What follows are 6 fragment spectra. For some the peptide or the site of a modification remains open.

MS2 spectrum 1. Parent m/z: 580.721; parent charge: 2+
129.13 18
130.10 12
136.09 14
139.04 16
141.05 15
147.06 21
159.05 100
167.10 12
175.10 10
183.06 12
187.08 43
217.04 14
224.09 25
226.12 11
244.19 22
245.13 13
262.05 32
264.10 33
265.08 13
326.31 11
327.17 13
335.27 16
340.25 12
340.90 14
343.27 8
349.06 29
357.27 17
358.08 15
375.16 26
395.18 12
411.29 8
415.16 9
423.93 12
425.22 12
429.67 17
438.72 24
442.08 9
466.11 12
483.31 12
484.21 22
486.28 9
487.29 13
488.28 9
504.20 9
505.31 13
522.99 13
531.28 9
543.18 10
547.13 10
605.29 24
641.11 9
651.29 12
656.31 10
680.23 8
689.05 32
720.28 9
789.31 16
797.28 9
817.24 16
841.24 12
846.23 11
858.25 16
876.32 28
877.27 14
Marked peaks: 147.06 (y1+); 262.05 (y2+); 375.16 (y3+); 504.20 (y4+); 605.29 (y5+); 720.28 (y6+); 187.08 (b2+); 789.31 (y7-H3PO4+); 876.32 (y8-H3PO4+); 159.05 (a2+); 877.27 (y8-H3PO4+ isotope)
Suggested sequence: DASS[+79.9663]DTELDK (90%); or DAS[+79.9663]SDTELDK (10%)
Monoisotopic mass: 1159.4282 Da
Order taken from the database: D1-A2, S3-S4

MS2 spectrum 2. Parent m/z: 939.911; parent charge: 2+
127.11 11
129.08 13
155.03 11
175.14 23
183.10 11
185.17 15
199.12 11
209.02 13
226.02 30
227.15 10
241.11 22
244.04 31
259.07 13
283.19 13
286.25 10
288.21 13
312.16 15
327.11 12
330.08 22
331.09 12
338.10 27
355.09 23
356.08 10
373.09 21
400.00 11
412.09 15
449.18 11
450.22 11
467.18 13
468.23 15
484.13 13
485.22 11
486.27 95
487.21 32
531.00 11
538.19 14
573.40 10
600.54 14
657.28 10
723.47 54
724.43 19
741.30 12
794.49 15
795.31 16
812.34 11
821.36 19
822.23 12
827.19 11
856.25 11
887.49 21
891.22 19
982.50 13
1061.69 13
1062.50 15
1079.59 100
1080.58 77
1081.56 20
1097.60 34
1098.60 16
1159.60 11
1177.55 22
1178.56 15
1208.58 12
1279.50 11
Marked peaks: 175.14 (y1+); 288.21 (y2+); 486.27 (y4+); 821.36 (y7+); 1177.55 (y11+); 244.04 (b2+); 373.09 (b3+); 468.23 (y4-H2O+); 723.47 (y7-H3PO4+); 794.49 (y8-H3PO4+); 982.50 (y10-H3PO4+); 1062.50 (y10-H2O+); 1079.59 (y11-H3PO4+); 1208.58 (y12-H3PO4+); 226.02 (b2-H2O+); 355.09 (b3-H2O+); 484.13 (b4-H2O+); 487.21 (y4+ isotope); 822.23 (y7+ isotope); 1178.56 (y11+ isotope)
Suggested sequence: ENEEAEPSTAPGT[+79.9663]PTLR (90%); or ENEEAEPSTAPGTPT[+79.9663]LR (5%)
Monoisotopic mass: 1877.8044 Da
Order taken from the database: E1-N2, E4-E6, P7-A10, P11-T13, P14-T15

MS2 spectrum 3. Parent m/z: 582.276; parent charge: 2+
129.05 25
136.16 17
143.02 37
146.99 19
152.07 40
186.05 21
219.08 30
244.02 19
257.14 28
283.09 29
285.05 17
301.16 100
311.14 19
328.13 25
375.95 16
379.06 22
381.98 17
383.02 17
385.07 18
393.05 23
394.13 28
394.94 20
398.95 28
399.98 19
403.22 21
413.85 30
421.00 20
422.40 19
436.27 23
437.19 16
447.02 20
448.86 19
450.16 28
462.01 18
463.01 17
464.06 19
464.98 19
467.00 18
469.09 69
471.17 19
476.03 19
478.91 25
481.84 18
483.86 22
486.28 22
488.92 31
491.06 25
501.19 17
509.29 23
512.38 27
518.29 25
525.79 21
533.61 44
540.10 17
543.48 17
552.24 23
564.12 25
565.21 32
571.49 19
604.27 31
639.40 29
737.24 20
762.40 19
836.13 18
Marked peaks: 146.99 (y1+); 301.16 (y3+); 469.09 (y5+); 737.24 (y7+); 143.02 (b2+); 257.14 (b4+); 328.13 (b5+); 129.05 (y1-H2O+); 186.05 (y2-H2O+); 552.24 (y6-H3PO4+); 639.40 (y7-H3PO4+); 533.61 (p-H3PO4++)
Suggested sequence: AAGGAVST[+79.9663]PAPGK (80%); or AAGGAVS[+79.9663]TPAPGK (20%)

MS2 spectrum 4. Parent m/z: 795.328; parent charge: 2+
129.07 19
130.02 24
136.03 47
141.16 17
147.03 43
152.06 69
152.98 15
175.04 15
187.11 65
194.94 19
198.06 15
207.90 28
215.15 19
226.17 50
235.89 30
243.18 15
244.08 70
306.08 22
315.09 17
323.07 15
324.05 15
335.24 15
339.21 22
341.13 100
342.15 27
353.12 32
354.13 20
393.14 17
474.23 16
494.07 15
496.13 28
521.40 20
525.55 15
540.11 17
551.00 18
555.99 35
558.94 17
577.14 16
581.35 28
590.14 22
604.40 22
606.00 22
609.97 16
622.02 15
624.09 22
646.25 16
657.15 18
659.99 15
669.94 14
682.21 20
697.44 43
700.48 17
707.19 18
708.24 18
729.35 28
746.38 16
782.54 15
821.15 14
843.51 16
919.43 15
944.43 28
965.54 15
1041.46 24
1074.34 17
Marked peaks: 147.03 (y1+); 244.08 (y2+); 341.13 (y3+); 944.43 (y9+); 1041.46 (y10+); 521.40 (y10++); 215.15 (b2+); 646.25 (b5+); 129.07 (y1-H2O+); 130.02 (y1-NH3+); 226.17 (y2-H2O+); 323.07 (y3-H2O+); 187.11 (a2+); 746.38 (p-H3PO4++)
Suggested sequence: TLS[+79.9663]S[+79.9663]PTGTETNPPK (80%); or T[+79.9663]LSS[+79.9663]PTGTETNPPK (10%)

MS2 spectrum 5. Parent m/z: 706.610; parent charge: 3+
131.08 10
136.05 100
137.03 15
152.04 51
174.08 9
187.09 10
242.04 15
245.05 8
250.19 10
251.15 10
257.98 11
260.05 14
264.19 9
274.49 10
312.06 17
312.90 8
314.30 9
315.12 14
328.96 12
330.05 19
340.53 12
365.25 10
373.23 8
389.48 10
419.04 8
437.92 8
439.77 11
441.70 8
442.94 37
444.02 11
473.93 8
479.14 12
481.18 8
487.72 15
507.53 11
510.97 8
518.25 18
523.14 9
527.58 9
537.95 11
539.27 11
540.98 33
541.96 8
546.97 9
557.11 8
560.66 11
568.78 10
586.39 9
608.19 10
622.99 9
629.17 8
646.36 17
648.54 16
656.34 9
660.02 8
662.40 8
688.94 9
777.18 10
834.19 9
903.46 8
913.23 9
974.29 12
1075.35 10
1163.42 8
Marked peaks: -
Suggested sequence: not identified

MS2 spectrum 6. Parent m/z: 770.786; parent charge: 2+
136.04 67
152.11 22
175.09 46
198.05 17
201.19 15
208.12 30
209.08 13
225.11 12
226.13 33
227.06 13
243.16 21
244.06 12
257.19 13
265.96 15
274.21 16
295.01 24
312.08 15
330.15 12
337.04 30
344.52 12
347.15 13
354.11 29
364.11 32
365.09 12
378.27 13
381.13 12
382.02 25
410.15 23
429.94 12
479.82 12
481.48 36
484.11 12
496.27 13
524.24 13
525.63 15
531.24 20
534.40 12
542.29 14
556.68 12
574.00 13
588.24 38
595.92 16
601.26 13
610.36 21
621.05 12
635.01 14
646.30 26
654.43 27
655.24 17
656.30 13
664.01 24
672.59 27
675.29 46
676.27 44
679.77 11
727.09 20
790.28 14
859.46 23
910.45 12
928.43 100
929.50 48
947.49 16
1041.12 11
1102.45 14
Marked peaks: 175.09 (y1+); 274.21 (y2+); 531.24 (y5+); 588.24 (y6+); 675.29 (y7+); 790.28 (y8+); 243.16 (b2+); 330.15 (b3+); 225.11 (b2-H2O+); 312.08 (b3-H2O+)
Suggested sequence: QNSS[+79.9663]SS[+79.9663]DSGGSIVR (35%); or QNSSS[+79.9663]S[+79.9663]DSGGSIVR (25%); or QNS[+79.9663]SSS[+79.9663]DSGGSIVR (20%); or QNSS[+79.9663]S[+79.9663]SDSGGSIVR (10%)

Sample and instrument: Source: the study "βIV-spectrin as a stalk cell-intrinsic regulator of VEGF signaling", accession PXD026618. Derived from Mus musculus. What were the spectra measured on? Orbitrap Fusion Lumos. Fragment tolerance: 0.5 m/z.